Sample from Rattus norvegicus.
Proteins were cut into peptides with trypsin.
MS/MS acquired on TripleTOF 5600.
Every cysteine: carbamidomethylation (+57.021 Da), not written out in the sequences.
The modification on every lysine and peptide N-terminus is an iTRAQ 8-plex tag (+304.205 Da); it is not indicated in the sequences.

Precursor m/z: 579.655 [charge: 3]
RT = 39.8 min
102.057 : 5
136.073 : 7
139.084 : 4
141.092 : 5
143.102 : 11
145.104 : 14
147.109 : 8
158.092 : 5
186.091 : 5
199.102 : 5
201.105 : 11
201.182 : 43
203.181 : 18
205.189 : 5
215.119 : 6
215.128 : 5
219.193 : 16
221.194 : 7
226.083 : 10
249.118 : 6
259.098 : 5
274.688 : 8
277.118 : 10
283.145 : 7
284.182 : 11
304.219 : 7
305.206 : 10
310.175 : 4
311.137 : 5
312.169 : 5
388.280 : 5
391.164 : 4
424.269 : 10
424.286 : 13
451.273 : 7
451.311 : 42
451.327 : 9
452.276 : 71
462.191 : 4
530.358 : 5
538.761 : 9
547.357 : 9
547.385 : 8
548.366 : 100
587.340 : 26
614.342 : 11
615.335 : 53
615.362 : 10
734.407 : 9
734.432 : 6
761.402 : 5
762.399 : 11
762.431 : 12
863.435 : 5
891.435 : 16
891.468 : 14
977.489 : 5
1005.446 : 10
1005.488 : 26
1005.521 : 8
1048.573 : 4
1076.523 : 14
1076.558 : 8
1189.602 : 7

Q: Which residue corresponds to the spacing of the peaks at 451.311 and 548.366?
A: The observed gap, 97.055, agrees with the residue mass of proline (P), 97.053.

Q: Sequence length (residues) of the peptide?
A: Its length is 9 residues.

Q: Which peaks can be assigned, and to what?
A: 451.311 [y1 +K]; 548.366 [y2 +P]; 274.688 [y2++]; 452.276 [b1 +F]; 615.335 [b2 +Y]; 762.399 [b3 +F]; 891.435 [b4 +E]; 1005.488 [b5 +N]; 1076.523 [b6 +A]; 1189.602 [b7 +L]; 530.358 [y2-H2O]; 424.286 [a1]; 587.340 [a2]; 734.407 [a3]; 977.489 [a5]; 311.137 [YF internal]; 462.191 [FENA internal]; 136.073 [imm Y]

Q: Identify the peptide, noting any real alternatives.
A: FYFENALPK
Confidence: 99%

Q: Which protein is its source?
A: Calcium/calmodulin-dependent protein kinase type II subunit delta (Camk2d, P15791), residues 431 to 439.

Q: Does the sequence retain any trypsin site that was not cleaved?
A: No missed cleavages.

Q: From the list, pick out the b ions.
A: b1, b2, b3, b4, b5, b6 and b7.